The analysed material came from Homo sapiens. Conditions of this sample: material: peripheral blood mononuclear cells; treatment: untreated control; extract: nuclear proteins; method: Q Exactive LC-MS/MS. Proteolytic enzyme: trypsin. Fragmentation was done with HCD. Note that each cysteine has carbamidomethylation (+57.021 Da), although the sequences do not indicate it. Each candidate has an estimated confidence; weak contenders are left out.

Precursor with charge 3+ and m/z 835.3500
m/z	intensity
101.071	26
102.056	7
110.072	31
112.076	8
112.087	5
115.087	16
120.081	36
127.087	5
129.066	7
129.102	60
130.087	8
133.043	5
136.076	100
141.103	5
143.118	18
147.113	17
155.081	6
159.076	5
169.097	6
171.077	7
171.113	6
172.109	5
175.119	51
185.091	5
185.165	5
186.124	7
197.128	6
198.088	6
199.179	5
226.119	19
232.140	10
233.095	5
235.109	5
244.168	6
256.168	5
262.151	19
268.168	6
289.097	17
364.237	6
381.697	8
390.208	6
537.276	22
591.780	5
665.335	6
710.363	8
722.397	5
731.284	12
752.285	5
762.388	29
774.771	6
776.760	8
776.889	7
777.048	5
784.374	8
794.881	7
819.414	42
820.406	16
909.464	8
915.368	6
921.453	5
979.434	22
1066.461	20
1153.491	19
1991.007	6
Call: FSTQCQYQGSYSSCGPQFQSR via the M+1 peak
Chance of being right: 0.80
Next best: FSTQCQYQ[Deamidated]GSYSSCGPQFQSR - 0.05
The extra dalton could be deamidation or an isotope peak.
Organism: Homo sapiens
Observed mass: 2503.028 Da (M+1 peak)
Assigned peaks (best match): 101.071 (immonium Q) | 112.087 (immonium R-NH3) | 120.081 (immonium F) | 127.087 (int GP-CO) | 133.043 (immonium C(cam)) | 136.076 (immonium Y) | 155.081 (int GP) | 175.119 (y1) | 226.119 (int PQ) | 235.109 (b2) | 262.151 (y2) | 289.097 (int QC) | 381.697 (y6++) | 390.208 (y3) | 537.276 (y4) | 665.335 (y5) | 762.388 (y6) | 819.414 (y7) | 915.368 (b7) | 979.434 (y8) | 1066.461 (y9) | 1153.491 (y10)